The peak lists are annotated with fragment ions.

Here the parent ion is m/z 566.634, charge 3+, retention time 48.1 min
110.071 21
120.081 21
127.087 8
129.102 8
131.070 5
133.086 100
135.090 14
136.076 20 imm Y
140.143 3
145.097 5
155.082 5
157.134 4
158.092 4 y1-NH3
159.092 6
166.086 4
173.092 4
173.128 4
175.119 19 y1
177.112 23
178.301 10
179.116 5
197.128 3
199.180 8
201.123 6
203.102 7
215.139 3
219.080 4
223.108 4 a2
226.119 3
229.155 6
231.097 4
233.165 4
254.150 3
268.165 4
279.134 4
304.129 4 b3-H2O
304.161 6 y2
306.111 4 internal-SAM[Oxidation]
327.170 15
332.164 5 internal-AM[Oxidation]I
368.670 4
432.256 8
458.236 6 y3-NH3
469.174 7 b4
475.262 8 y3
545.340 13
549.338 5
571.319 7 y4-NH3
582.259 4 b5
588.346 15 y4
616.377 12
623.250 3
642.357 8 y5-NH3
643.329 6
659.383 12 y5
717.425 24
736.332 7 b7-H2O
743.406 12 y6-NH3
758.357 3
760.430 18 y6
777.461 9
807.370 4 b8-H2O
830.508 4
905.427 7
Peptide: YSAM[Oxidation]IATAITALK[Carbamyl]ER
Conf.: fairly high, 90%
Other possibilities: none
Bonds covered: 8 of 14
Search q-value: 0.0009
Measured neutral mass: 1696.880 Da
Order taken from the database: Y1-M4, A6-I9

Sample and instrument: Organism: Scylla paramamosain. Proteolysis: trypsin. Acquisition: HCD on Orbitrap Fusion Lumos.